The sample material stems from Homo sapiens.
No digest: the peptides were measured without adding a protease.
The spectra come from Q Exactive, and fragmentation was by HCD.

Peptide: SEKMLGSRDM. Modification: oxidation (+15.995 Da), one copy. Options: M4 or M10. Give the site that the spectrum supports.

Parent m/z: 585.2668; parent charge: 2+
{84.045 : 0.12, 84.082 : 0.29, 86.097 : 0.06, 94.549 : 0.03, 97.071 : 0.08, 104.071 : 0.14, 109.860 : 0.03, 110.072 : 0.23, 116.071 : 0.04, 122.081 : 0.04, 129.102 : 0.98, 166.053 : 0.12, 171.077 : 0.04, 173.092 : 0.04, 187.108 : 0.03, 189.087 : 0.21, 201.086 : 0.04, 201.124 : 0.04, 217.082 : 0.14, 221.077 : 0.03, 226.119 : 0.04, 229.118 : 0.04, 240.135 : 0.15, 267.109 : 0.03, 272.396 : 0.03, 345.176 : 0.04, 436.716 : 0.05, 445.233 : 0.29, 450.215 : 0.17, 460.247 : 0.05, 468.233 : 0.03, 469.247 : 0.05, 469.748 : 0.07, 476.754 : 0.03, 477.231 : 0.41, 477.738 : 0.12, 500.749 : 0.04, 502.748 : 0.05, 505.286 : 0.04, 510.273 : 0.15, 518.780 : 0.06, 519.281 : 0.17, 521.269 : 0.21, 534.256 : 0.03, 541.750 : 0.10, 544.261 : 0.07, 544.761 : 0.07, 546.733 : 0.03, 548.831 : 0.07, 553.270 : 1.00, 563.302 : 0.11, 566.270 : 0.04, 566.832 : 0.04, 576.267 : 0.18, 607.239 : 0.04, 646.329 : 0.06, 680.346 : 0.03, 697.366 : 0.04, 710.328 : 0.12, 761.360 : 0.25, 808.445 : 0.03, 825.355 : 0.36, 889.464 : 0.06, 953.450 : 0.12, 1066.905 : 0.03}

On the basis of y1 at 166.053, b8++ at 445.233 and b8 at 889.464, the site that fits is M10, not M4. site: M10 | peptide: SEKMLGSRDM[Oxidation].

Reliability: 0.95
Assigned peaks: y1 at 166.05, y7 at 825.36, y8 at 953.45, y8++ at 477.23, y9++ at 541.75, b2 at 217.08, b3 at 345.18, b6 at 646.33, b8 at 889.46, b8++ at 445.23, b9++ at 502.75, y7-CH4SO at 761.36, y8-H2O++ at 468.23, b8-NH3++ at 436.72, a2 at 189.09, prec-CH4SO++ at 553.27, prec-H2O++ at 576.27, immonium E-H2O at 84.05, immonium K-NH3 at 84.08, immonium L/I at 86.10